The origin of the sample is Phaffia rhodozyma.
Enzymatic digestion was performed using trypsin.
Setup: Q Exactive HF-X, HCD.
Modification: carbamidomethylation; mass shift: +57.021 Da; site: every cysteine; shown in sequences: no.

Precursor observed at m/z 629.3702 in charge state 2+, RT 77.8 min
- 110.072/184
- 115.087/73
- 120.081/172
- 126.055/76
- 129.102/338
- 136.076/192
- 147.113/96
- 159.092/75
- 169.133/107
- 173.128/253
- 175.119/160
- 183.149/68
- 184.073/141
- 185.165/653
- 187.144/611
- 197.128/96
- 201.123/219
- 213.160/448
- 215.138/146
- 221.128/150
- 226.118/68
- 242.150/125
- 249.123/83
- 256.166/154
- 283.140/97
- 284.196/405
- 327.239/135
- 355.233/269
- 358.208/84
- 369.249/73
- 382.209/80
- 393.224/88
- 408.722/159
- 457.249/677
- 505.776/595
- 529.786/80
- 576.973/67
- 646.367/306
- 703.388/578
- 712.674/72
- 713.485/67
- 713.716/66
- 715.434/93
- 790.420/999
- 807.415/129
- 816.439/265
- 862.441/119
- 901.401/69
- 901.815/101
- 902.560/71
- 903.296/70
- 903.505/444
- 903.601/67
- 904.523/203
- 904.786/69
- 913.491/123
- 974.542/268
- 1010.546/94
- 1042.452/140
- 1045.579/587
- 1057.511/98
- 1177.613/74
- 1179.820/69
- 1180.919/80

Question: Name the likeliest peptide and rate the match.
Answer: LVAALSGPGVAFR
Estimated probability: 0.99
Close rivals: none in contention

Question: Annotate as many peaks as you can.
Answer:
y_8	790.420
a_2	185.165
y_11	1045.579
y_7	703.388
b_2	213.160
y_9	903.505
b_3	284.196
y_6	646.367
b_4	355.233
y_10	974.542
internal-LS-CO	173.128
internal-LS	201.123
F immonium	120.081
y_1	175.119
internal-AAL	256.166
a_4	327.239
internal-VAA	242.150
y_3	393.224